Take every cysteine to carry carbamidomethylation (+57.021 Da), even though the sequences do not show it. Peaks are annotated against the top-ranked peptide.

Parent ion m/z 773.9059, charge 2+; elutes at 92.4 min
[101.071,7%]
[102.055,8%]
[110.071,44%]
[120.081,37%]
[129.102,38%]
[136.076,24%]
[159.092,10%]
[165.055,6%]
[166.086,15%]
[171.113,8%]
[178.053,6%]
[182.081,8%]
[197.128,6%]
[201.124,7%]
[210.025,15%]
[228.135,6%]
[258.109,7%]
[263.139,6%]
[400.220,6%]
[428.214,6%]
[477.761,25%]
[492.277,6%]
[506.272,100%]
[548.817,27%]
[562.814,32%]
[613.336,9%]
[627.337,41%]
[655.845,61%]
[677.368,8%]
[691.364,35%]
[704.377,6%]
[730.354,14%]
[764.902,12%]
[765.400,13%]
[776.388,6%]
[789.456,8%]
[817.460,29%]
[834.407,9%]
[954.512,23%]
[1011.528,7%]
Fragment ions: imm(E) at 102.06, imm(H) at 110.07, imm(F) at 120.08, imm(Y) at 136.08, y1+ at 166.09, GI internal at 171.11, SL internal at 201.12, EGA internal at 258.11, b8++ at 477.76, b9++ at 506.27, b10++ at 562.81, b11++ at 627.34, b12++ at 655.85, b13++ at 691.36, b6+ at 704.38, y7+ at 730.35, parent-H2O++ at 764.90, parent-NH3++ at 765.40, a7+ at 789.46, b7+ at 817.46, b8+ at 954.51, b9+ at 1011.53
Rank 1: RYPSLSLHGIEGAF [0.98]
Modified residues: none | Formula: C71H107N19O20 | Share of listed intensity explained: 75% | Bonds covered: 8 of 13 | Measured neutral mass: 1545.797 Da | Residues whose order the peaks leave open: R1-S6

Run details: Species sampled: Homo sapiens. Digestion was done with chymotrypsin. Peptides were fragmented with HCD and the spectra were recorded on Q Exactive Plus.